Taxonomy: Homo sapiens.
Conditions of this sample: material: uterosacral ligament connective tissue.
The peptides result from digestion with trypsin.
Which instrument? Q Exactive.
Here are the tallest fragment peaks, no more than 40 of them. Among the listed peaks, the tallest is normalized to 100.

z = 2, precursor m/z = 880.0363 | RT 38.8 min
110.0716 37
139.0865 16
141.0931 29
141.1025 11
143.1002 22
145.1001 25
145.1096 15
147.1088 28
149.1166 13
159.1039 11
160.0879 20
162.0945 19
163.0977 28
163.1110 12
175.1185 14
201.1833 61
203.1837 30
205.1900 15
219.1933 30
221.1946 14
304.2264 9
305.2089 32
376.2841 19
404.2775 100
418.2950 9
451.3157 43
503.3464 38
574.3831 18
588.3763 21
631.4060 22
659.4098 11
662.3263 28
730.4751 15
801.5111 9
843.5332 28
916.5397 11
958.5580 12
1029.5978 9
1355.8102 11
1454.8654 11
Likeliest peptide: (+304.21)-ALGSLPSGLAHK(+304.21) (leaning)
Ion assignments:
451.3157	y1 +K(+304.21)
588.3763	y2 +H
659.4098	y3 +A
916.5397	y6 +SGL
843.5332	b6
110.0716	immonium H
305.2089	whole tag